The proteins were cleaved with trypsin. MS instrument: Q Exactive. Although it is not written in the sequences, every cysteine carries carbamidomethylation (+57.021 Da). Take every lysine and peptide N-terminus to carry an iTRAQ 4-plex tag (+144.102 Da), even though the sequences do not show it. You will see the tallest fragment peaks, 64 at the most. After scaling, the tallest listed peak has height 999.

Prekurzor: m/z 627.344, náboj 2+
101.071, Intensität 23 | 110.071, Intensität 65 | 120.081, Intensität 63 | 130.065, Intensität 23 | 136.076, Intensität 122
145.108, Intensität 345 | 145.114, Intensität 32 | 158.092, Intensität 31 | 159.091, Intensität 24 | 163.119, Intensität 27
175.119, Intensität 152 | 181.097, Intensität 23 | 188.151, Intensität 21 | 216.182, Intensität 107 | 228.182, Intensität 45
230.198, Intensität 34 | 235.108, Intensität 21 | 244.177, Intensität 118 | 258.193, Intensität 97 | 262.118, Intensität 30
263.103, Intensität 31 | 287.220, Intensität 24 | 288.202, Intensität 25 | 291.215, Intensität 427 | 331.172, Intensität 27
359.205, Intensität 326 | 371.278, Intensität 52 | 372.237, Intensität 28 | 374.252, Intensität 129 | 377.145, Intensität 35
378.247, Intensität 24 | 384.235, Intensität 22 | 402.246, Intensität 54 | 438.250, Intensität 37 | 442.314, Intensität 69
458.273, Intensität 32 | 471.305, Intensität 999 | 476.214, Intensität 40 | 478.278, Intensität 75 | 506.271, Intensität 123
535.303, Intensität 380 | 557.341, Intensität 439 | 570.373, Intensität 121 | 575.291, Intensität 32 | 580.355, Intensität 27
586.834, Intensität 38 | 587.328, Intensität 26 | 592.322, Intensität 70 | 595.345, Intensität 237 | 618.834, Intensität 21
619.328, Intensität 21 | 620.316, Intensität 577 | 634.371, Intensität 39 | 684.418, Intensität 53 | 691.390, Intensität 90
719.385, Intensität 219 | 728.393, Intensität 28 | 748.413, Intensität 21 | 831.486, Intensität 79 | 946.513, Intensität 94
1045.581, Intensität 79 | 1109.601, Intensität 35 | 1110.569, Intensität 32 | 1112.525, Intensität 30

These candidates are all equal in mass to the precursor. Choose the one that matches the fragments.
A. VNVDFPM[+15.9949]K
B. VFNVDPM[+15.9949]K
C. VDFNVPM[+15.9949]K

VDFNVPM[+15.9949]K, labeled C.

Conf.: secure
Marked peaks:
imm. F	120.08
intact tag	145.11
a1	216.18
b1	244.18
y1	291.22
b2	359.21
y2-CH4SO	374.25
int. DFN	377.15
y2	438.25
y3-CH4SO	471.31
int. DFNV	476.21
a3	478.28
b3	506.27
y3	535.30
y4-CH4SO	570.37
a4	592.32
precursor-CH4SO++	595.35
precursor-NH3++	618.83
b4	620.32
y4	634.37
y5-CH4SO	684.42
a5	691.39
b5	719.39
y5	748.41
y6-CH4SO	831.49
y7-CH4SO	946.51